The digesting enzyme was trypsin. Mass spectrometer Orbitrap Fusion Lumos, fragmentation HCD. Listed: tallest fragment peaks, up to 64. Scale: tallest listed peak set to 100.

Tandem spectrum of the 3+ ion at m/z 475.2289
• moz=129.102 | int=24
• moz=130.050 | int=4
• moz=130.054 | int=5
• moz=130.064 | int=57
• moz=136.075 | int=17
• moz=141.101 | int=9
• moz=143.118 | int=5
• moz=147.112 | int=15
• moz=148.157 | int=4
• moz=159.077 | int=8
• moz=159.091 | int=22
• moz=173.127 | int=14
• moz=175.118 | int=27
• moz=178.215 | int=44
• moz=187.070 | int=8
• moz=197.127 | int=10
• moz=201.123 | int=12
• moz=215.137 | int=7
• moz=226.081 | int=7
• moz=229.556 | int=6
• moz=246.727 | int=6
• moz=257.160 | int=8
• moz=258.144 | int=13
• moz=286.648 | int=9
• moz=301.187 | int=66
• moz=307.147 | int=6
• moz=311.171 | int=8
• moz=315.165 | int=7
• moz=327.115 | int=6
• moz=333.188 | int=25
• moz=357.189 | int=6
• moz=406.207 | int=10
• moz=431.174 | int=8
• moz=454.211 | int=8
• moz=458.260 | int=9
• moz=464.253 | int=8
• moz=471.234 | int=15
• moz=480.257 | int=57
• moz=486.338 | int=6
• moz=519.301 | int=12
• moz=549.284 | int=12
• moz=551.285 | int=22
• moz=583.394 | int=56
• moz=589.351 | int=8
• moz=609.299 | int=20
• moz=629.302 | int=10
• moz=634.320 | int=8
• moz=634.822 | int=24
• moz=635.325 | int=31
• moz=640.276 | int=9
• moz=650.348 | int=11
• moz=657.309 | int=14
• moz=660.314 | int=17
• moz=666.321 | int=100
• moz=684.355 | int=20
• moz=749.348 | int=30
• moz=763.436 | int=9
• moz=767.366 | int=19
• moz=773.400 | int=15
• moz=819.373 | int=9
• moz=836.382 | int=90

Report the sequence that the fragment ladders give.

Precursor m/z 475.2289, charge 3+, neutral mass 1422.665 Da.

y ladder (C-terminus first), start = water + proton (19.018):
y1 175.118: +156.100 = R
y3 333.188: +158.070 = a gap consistent with A + S, or G + T
y4 480.257: +147.069 = F
y5 609.299: +129.042 = E
y6 666.321: +57.022 = G
y7 767.366: +101.045 = T
From the end of the y ladder to the whole peptide (MH+): 656.31 = an open gap

From the N-terminus, the b series, with one proton (1.007) as its origin:
b(n) 357.189: +356.182 = an open gap
b(n) 471.234: +114.045 = N
b(n) 657.309: +186.075 = W

Putting the steps together: <gap 356.182>NWTGEF<gap 158.070>R. This is not a full sequence.

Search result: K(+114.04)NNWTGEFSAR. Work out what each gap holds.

- K(+114.04)N: calculated 356.181, observed 356.182
- SA: calculated 158.069, observed 158.070
Calculated mass 1422.664 Da; observed 1422.665 Da.

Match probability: 99%
Peaks accounted for: 175.118 (y1), 333.188 (y3), 480.257 (y4), 609.299 (y5), 666.321 (y6), 767.366 (y7), 357.189 (b2), 471.234 (b3), 657.309 (b4), 159.091 (immonium W)